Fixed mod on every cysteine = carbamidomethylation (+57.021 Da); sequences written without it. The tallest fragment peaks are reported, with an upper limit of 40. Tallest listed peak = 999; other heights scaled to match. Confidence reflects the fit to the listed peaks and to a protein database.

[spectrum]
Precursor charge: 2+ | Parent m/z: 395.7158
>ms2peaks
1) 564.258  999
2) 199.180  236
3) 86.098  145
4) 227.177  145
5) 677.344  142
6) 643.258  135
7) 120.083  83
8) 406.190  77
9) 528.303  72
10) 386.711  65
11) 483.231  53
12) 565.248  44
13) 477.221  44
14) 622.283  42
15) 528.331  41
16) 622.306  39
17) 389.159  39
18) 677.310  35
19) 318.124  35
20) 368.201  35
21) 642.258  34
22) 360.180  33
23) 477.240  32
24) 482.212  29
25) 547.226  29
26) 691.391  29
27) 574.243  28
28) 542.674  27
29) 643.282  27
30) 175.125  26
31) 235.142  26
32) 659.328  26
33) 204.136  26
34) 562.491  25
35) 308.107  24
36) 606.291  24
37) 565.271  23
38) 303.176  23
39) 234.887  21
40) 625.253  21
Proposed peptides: {"LLSAACR": "98%"}
PTMs: only the fixed ones
Theoretical neutral mass: 789.4167 Da
Matched intensity: 63%
Precursor neutral mass: 789.417 Da
Stretches of unproven order: S3-A4, A5-R7
Ions assigned:
* 86.098 = immonium L/I
* 199.180 = a2
* 227.177 = b2
* 318.124 = y2-NH3
* 386.711 = p-H2O 2+
* 389.159 = y3-NH3
* 406.190 = y3
* 564.258 = y5
* 659.328 = y6-H2O
* 677.344 = y6

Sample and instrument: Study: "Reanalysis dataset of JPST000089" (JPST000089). In terms of species, the sample is from Homo sapiens. Proteolytic enzyme: trypsin. Instrument of acquisition: TripleTOF 5600.